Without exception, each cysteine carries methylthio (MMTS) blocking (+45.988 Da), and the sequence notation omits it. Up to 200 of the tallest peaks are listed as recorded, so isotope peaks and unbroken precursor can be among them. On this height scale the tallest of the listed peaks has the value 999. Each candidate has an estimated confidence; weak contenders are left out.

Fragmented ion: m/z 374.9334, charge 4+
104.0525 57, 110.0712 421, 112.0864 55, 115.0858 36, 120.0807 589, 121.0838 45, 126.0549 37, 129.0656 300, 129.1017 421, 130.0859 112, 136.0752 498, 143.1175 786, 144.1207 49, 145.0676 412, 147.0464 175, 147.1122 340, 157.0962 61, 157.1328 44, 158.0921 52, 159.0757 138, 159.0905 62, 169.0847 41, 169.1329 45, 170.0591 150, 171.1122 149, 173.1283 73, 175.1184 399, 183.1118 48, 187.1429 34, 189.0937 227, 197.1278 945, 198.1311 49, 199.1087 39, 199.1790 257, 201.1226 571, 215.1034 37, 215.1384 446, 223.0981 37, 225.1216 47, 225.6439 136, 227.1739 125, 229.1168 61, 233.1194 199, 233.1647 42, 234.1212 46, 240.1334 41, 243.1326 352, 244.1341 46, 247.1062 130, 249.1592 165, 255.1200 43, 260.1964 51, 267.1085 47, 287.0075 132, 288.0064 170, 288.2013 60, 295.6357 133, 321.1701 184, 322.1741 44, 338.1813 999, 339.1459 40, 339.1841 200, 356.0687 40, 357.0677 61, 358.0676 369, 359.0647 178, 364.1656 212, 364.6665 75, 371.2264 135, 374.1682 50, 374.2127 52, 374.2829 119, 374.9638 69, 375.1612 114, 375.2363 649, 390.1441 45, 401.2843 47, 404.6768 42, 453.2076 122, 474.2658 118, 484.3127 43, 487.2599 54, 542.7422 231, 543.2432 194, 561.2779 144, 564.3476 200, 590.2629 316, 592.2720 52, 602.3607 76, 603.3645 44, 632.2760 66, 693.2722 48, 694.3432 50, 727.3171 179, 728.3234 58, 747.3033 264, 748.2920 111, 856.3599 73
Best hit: EIAVDLEHHDYR
Est. probability: 0.99
Runners-up: none close
Mods: none
Backbone bonds with an ion: 9 of 11
Protein match: Exosome complex exonuclease RRP6 (RRP6, Q12149)
Taxon: Saccharomyces cerevisiae
Order taken from the database: E1-I2, D5-L6
Fragment assignments:
338.1813	y2
136.0752	Y immonium
215.1384	a2
110.0712	H immonium
175.1184	y1
243.1326	b2
590.2629	y4
542.7422	y8++
364.1656	y5++
339.1841	y2 iso1
543.2432	y8++ iso1
727.3171	y5
295.6357	y4++
453.2076	y3
364.6665	y5++ iso1
856.3599	y6
728.3234	y5 iso1
112.0864	R-NH3 immonium
592.2720	y9++
158.0921	y1-NH3
225.1216	b2-H2O
244.1341	b2 iso1

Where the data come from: organism=Saccharomyces cerevisiae. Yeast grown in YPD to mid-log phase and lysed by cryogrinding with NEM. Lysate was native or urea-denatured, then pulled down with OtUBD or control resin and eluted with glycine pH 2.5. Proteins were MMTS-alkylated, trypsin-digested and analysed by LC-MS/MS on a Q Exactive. The peptides result from digestion with trypsin. The measurements were made on Q Exactive.